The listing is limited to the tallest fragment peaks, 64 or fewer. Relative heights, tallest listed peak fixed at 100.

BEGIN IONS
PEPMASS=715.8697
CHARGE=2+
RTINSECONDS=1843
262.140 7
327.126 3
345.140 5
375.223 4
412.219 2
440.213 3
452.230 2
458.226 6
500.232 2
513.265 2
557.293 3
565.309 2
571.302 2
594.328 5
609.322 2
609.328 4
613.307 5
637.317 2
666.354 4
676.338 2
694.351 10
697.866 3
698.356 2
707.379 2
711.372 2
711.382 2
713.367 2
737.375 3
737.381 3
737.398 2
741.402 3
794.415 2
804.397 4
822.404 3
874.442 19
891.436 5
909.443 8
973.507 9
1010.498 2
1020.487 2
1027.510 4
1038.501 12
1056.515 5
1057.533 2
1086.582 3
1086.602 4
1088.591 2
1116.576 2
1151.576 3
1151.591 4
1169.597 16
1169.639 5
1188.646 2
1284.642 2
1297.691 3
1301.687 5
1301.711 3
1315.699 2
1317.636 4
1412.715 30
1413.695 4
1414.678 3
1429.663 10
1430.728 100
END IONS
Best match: ENTLVHQSFIKD
Confidence: 0.99
Modified residues: none | Error: +3.3 ppm | Matched intensity: 69% | Backbone bonds with an ion: 11 of 11 | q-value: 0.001 | Protein match: Elongation factor Ts (tsf, A0A3M7L7Q4) | Observed mass: 1429.725 Da | Peptide ends: one end was not made by the enzyme | Stretches of unproven order: none
Ions assigned: 262.140 -> y2 +KD | 375.223 -> y3 +I | 609.322 -> y5 +SF | 737.381 -> y6 +Q | 874.442 -> y7 +H | 973.507 -> y8 +V | 1086.602 -> y9 +L | 594.328 -> y10^2 +T | 1301.687 -> y11 +N | 345.140 -> b3 +ENT | 458.226 -> b4 +L | 557.293 -> b5 +V | 694.351 -> b6 +H | 822.404 -> b7 +Q | 909.443 -> b8 +S | 1056.515 -> b9 +F | 1169.597 -> b10 +I | 1297.691 -> b11 +K | 1169.639 -> y10-H2O | 1284.642 -> y11-NH3 | 327.126 -> b3-H2O | 440.213 -> b4-H2O | 676.338 -> b6-H2O | 804.397 -> b7-H2O | 891.436 -> b8-H2O | 1038.501 -> b9-H2O | 1151.591 -> b10-H2O | 666.354 -> a6 | 794.415 -> a7 | 1430.728 -> p

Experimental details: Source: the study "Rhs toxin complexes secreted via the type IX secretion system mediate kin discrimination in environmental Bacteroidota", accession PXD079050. Sample: Chryseobacterium nematophagum. The sample: material: culture supernatant (secreted proteins); time: overnight culture; extract: TCA precipitation. Enzymatic digestion was performed using trypsin. Data acquired on timsTOF HT.